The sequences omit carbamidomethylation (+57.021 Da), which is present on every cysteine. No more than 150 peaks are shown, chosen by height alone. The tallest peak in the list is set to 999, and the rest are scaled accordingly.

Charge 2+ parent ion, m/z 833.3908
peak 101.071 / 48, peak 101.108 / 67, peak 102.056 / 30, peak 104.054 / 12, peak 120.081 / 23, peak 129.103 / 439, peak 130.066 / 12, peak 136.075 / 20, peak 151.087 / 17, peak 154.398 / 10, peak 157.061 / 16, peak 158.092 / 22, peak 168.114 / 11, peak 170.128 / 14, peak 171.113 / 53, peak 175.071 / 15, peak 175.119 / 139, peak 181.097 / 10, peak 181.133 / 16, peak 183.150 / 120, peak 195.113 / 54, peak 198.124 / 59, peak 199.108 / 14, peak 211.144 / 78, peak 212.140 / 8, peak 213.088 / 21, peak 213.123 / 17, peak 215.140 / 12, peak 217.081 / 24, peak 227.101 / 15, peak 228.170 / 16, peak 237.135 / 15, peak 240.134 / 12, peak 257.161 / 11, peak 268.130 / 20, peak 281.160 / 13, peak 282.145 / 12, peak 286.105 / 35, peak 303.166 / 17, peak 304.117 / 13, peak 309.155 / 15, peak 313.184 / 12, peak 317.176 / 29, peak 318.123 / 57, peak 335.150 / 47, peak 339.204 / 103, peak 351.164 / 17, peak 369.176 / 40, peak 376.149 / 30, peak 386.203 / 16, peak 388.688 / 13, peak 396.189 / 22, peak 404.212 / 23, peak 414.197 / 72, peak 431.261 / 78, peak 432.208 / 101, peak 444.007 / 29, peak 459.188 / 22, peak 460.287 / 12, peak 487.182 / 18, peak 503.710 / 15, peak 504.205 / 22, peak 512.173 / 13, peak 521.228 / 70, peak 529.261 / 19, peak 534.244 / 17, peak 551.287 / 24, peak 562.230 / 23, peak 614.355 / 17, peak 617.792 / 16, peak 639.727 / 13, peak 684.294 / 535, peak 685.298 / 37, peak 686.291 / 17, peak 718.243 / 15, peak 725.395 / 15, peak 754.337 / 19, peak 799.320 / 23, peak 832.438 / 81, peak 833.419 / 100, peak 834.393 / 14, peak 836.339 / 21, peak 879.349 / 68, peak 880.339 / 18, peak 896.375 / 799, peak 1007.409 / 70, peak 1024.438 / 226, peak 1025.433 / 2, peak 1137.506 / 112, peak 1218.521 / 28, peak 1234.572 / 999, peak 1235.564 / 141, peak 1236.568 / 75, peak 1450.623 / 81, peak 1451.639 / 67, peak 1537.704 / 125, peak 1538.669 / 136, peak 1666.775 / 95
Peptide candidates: {"KSSEPIQPDYWCR": 0.99}
Modified residues: only the fixed ones | Theoretical neutral mass: 1664.7617 Da | Precursor mass error: +3.2 ppm | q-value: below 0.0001 | Protein match: Phosphoribosyltransferase domain-containing protein (HMPREF9195_02090, A0AA87TE91) | Location: 141-153 | Observed mass: 1664.767 Da | Residues the ladder does not order: none
Ion assignments: {"175.119": "y1 +R", "335.150": "y2 +C", "521.228": "y3 +W", "684.294": "y4 +Y", "799.320": "y5 +D", "896.375": "y6 +P", "1024.438": "y7 +Q", "1137.506": "y8 +I", "1234.572": "y9 +P", "617.792": "y9^2", "1450.623": "y11 +SE", "1537.704": "y12 +S", "303.166": "b3 +KSS", "432.208": "b4 +E", "529.261": "b5 +P", "158.092": "y1-NH3", "318.123": "y2-NH3", "504.205": "y3-NH3", "879.349": "y6-NH3", "1007.409": "y7-NH3", "503.710": "y7-H2O^2", "198.124": "b2-H2O", "199.108": "b2-NH3", "414.197": "b4-H2O", "101.108": "a1", "404.212": "a4", "157.061": "internal-SS-H2O", "175.071": "internal-SS", "183.150": "internal-PI-CO", "211.144": "internal-PI", "213.088": "internal-PD", "217.081": "internal-SE", "227.101": "internal-EP", "339.204": "internal-PIQ", "376.149": "internal-PDY", "551.287": "internal-PIQPD", "562.230": "internal-PDYW", "101.071": "imm Q", "102.056": "imm E", "136.075": "imm Y", "685.298": "y4 iso1", "1025.433": "y7 iso1", "1451.639": "y11 iso1"}

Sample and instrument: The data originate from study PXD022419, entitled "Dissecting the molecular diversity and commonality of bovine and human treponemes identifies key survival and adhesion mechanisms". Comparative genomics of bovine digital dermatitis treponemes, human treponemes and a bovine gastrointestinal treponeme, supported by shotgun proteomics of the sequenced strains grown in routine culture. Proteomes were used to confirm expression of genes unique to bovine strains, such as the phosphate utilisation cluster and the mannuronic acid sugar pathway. The sample: material: cell pellet. The digest was prepared with trypsin. Note that the instrument was Q Exactive.